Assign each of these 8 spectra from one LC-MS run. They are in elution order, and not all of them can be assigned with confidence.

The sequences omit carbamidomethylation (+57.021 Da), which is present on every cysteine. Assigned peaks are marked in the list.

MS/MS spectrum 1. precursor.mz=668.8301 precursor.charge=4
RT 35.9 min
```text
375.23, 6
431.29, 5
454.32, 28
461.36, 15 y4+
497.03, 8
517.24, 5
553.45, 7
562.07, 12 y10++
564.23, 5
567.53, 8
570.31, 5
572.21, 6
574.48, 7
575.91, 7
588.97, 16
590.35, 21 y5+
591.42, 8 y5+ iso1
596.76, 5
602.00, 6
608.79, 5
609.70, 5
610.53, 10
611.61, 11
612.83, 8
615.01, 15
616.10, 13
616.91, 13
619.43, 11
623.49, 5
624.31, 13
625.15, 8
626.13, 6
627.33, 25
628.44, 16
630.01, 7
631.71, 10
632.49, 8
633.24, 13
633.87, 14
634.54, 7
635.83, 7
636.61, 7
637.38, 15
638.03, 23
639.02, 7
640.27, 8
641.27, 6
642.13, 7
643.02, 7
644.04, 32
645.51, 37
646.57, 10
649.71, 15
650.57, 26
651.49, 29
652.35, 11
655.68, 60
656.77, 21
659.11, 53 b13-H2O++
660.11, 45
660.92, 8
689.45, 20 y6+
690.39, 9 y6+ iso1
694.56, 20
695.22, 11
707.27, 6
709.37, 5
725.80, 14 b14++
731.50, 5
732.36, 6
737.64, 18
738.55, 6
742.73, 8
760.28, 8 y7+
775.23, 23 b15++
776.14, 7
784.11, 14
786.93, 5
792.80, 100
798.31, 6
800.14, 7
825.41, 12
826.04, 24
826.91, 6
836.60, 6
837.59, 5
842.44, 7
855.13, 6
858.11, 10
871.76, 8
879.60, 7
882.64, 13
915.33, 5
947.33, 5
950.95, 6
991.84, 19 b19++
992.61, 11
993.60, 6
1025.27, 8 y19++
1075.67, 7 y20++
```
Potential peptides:
  KVPVPTKPESSPSDVCDSAVEGEQK picked at isotope +2	very high, 99%

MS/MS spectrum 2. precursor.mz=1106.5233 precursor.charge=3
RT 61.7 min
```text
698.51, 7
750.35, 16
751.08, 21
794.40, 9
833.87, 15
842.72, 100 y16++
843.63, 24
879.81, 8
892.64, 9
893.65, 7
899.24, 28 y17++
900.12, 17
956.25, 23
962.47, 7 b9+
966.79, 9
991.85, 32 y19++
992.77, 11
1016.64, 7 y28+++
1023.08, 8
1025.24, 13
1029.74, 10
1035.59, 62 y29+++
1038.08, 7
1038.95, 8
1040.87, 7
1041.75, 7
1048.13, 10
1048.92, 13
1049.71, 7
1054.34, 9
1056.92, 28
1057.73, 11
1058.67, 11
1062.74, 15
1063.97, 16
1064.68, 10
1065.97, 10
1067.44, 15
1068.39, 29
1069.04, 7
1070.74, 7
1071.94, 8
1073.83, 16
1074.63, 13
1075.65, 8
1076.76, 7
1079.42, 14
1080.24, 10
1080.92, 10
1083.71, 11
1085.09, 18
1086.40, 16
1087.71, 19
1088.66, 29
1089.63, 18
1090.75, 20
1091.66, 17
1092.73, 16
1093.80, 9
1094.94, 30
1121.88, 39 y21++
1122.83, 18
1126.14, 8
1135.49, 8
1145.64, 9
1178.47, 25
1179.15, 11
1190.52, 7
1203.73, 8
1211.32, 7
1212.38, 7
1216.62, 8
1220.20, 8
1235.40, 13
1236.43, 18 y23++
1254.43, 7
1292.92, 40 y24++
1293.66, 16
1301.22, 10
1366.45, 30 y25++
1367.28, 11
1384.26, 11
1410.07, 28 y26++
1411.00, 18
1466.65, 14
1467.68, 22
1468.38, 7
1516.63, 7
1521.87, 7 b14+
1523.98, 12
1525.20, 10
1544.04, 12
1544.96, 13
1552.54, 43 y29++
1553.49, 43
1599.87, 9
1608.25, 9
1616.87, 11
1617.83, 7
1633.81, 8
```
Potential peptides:
  NVGNNSFNDIMEAN(+0.98)LPSPSPKPTPSSDMTVR	high, 85%
  something else	very low, 15%

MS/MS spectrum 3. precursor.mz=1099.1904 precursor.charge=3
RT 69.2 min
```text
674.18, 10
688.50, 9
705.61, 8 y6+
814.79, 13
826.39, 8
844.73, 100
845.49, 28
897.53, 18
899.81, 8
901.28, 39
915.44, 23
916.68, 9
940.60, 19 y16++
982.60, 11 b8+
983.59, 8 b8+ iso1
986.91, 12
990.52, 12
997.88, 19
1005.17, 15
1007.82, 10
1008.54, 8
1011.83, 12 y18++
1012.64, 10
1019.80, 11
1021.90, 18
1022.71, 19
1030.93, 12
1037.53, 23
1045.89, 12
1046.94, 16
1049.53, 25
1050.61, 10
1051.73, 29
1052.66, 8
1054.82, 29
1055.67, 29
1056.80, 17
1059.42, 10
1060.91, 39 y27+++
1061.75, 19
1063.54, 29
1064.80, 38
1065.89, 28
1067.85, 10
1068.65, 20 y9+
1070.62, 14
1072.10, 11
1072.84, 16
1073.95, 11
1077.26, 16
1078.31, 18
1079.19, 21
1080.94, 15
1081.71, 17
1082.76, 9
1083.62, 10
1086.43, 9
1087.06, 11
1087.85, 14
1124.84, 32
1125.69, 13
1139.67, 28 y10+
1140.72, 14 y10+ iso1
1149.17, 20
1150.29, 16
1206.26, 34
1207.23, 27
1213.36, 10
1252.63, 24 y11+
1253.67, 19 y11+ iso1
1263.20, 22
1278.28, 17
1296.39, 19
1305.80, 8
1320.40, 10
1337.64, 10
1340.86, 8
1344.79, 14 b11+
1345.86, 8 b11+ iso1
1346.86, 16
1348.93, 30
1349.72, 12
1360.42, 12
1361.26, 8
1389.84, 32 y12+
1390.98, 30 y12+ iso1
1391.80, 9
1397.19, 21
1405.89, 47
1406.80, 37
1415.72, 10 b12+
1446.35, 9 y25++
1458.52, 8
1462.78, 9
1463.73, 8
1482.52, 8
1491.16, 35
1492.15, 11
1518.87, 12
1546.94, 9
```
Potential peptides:
  DQCLSHLQQYAAAYQQHLAAYEQLTSEK picked at isotope +1	moderate, 75%
  DQCLSHLQQYAAAYQQ(+0.98)HLAAYEQLTSEK	very low, 5%
  something else	very low, 20%
The extra dalton could be deamidation or an isotope peak.

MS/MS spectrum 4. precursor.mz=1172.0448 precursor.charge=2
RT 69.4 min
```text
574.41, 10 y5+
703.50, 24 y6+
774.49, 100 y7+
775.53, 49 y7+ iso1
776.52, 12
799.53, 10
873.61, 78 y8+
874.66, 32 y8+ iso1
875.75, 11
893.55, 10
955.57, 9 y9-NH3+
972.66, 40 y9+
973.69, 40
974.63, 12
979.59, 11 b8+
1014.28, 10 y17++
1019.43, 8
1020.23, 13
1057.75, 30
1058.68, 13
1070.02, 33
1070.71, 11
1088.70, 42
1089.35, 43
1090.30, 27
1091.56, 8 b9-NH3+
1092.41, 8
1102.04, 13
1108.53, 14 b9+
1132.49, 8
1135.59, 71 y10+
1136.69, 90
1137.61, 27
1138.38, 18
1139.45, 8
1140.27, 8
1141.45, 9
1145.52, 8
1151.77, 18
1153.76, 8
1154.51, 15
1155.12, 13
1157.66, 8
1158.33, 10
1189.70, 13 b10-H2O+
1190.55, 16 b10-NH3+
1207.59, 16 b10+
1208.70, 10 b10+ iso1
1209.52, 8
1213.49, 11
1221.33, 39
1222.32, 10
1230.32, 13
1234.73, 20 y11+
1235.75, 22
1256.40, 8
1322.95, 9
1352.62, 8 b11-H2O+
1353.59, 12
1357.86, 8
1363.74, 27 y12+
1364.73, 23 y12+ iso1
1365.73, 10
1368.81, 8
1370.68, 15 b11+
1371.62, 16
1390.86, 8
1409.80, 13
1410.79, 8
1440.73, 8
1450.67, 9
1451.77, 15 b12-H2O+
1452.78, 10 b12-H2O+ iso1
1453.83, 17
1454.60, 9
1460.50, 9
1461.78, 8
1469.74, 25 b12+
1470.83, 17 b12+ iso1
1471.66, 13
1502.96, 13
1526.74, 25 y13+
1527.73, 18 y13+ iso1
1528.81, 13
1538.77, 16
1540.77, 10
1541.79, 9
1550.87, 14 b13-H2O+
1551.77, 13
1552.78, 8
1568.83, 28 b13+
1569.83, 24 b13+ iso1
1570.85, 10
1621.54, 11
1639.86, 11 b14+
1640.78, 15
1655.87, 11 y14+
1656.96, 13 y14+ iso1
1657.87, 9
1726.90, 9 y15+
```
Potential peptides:
  SLDWNAEYEVYVVAENQQGK picked at isotope +1	high, 90%

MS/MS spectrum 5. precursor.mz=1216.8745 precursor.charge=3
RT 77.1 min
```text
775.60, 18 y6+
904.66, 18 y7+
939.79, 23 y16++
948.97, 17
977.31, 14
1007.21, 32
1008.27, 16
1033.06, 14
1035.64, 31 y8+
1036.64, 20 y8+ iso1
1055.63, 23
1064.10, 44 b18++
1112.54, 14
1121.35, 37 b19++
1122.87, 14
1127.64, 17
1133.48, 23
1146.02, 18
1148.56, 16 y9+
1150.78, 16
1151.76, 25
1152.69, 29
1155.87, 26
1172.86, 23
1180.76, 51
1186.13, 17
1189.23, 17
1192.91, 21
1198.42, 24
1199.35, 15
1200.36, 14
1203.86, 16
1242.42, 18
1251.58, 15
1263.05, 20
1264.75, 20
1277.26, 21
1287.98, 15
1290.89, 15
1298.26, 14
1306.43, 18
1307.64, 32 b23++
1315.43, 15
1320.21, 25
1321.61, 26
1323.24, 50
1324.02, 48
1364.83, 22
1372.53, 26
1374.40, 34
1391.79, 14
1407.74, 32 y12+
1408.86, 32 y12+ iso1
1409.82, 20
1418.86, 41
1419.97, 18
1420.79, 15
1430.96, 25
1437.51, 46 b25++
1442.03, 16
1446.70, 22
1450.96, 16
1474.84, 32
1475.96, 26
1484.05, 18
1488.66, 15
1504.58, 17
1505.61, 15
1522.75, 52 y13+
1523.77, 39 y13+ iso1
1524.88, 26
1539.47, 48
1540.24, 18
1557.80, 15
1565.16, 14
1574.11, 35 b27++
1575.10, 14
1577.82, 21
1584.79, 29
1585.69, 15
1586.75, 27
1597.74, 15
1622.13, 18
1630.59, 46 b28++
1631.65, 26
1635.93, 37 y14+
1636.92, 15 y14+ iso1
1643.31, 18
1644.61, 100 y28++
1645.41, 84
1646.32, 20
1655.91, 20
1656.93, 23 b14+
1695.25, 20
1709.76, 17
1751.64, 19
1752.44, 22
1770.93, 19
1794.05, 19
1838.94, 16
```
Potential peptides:
  ACEPIIQN(+0.98)FCHDVADNQIDSGDLMECLIQNK	very low, 30%
  ACEPIIQNFCHDVADN(+0.98)QIDSGDLMECLIQNK	very low, 30%
  ACEPIIQ(+0.98)NFCHDVADNQIDSGDLMECLIQNK	very low, 20%
  ACEPIIQNFCHDVADNQ(+0.98)IDSGDLMECLIQNK	very low, 10%
Too few site-determining ions to place the modification firmly.

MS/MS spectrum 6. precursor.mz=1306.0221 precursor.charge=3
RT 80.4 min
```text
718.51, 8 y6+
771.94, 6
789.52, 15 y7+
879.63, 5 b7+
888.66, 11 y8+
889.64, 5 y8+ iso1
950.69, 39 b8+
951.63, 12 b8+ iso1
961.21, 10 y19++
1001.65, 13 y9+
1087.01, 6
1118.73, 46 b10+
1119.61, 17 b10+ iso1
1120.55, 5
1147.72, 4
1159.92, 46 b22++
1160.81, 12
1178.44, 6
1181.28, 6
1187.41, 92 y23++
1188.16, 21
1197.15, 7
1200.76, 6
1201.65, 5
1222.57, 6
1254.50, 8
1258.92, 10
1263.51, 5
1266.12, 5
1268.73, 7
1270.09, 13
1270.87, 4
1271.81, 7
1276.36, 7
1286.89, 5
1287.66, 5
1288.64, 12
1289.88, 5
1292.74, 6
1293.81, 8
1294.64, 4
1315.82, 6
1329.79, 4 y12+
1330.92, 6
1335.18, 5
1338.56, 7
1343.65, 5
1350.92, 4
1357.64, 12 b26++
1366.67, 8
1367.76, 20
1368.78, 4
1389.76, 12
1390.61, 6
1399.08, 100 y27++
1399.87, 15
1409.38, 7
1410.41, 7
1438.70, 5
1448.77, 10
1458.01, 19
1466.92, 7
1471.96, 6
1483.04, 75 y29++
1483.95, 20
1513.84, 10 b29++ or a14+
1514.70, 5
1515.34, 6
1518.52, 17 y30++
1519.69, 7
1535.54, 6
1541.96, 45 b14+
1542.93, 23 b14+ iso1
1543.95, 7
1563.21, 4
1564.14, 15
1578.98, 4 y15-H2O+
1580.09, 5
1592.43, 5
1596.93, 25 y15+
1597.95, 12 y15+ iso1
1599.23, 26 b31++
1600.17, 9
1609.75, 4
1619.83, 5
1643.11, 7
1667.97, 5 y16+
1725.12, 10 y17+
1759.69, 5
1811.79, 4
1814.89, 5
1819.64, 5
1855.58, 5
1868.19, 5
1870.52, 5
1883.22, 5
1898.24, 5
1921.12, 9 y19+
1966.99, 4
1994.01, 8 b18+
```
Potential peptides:
  RVEFVTFAPAPPTQPPEEPVGAPAVQSILVAGEEDIR picked at isotope +2	low, 50%
  RVEFVTFAPAPPTQ(+0.98)PPEEPVGAPAVQSILVAGEEDIR picked at isotope +1	low, 40%
The extra dalton could be deamidation or an isotope peak.

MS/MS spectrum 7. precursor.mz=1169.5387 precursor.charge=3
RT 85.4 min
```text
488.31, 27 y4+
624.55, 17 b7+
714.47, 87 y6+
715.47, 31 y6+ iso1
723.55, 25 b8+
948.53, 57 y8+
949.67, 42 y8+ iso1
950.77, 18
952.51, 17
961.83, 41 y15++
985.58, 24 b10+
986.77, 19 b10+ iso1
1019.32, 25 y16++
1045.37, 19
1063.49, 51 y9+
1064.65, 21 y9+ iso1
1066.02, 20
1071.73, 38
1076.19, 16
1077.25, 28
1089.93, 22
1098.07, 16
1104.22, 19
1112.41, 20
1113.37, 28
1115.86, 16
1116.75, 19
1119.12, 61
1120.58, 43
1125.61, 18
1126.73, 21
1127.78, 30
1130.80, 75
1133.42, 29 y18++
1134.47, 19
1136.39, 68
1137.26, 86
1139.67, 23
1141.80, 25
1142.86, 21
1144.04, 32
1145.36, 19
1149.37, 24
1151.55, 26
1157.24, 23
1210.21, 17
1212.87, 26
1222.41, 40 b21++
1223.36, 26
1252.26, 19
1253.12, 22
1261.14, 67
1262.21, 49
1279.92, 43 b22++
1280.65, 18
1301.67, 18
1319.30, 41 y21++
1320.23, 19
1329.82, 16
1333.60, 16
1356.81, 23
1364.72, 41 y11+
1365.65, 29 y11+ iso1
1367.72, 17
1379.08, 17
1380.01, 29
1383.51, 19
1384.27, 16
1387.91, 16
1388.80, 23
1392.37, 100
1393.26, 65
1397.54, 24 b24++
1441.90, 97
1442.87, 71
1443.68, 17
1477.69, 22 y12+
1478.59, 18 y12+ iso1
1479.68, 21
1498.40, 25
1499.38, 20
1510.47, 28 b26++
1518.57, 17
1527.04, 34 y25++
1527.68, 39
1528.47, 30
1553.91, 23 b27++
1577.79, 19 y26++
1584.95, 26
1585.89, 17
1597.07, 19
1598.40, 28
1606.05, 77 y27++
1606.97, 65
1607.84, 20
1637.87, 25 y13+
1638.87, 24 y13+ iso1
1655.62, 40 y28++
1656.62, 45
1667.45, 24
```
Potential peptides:
  VPVGTGLVFDEQLN(+0.98)DFHCLWDDSFPESPER	low, 45%
  VPVGTGLVFDEQ(+0.98)LNDFHCLWDDSFPESPER	very low, 25%
  something else	very low, 30%
Too few site-determining ions to place the modification firmly.

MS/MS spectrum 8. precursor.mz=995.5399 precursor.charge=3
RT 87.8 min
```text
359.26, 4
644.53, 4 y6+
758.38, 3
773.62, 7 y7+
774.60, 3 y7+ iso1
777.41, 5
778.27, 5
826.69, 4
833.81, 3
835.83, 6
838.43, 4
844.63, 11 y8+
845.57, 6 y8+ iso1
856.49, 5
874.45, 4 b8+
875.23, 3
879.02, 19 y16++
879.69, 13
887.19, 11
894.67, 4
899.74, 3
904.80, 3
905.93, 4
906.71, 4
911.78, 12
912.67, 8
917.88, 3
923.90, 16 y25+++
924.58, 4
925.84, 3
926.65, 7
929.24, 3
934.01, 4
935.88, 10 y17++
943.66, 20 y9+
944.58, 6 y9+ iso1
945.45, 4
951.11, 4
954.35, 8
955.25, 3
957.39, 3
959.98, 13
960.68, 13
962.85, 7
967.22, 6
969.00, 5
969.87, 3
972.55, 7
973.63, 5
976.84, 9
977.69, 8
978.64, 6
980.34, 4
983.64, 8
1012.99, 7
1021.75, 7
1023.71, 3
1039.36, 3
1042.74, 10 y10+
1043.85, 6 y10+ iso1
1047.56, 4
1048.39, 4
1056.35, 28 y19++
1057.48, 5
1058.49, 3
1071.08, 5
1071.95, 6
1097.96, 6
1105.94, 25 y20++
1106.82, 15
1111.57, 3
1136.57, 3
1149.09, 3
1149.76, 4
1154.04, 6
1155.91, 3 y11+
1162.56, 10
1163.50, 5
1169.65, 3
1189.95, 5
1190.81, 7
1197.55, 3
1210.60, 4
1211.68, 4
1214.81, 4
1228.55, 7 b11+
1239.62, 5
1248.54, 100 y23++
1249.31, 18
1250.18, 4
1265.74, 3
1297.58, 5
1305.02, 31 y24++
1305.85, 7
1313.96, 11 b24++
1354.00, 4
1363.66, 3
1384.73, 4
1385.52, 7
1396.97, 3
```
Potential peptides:
  DTCLN(+0.98)GLVQLLSNRDELVVAESVVVIK	high, 95%

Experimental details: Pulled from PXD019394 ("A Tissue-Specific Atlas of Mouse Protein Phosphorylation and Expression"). Material from Mus musculus was analysed. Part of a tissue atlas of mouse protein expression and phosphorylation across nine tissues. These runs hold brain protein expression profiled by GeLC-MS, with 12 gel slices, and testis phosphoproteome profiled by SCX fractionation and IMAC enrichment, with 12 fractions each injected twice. Conditions of this sample: run type: fraction series; material: brain; extract: whole proteome, in-gel tryptic digest; fraction: 4. Protease for the digest: trypsin. Instrument: LTQ Orbitrap (fragmentation by CID). Low-resolution MS/MS; allow 0.5 m/z on fragment masses.